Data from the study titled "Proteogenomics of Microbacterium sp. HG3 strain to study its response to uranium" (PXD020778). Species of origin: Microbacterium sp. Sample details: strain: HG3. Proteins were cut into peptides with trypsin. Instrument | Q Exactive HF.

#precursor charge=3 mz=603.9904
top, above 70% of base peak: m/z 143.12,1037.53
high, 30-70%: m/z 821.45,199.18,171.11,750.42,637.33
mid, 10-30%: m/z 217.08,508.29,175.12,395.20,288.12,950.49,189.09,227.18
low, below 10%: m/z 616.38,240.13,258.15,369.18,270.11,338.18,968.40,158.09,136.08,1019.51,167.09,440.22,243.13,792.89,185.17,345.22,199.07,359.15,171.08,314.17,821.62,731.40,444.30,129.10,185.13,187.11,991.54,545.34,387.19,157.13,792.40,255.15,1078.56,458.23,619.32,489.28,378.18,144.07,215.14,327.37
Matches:
1. ILEGYRSPYDATVVAR [99%]
Molecular formula: C81H128N22O25 | Monoisotopic mass: 1808.9421 Da | Matched intensity: 16% | Backbone bonds with an ion: 8 of 15 | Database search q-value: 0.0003 | From protein: Glutamyl-tRNA(Gln) amidotransferase subunit A (gatA, A0AAD3X4W2) | Residues whose order the peaks leave open: E3-R6, S7-Y9, V14-A15
Ion assignments: 136.08 -> Imm-Y, 158.09 -> y1-NH3, 175.12 -> y1, 199.18 -> a2, 227.18 -> b2, 345.22 -> y3, 444.30 -> y4, 545.34 -> y5, 616.38 -> y6, 731.40 -> y7, 792.40 -> y14++, 792.89 -> y14++ 13C, 1078.56 -> y10
Another precursor seems to contribute: AVSEALEIGYR, 2+, precursor 604.32. Ions: 171.11 -> b2, 258.15 -> b3, 338.18 -> y2, 387.19 -> b4, 395.20 -> y3, 508.29 -> y4, 637.33 -> y5, 750.42 -> y6, 821.45 -> y7, 950.49 -> y8, 1037.53 -> y9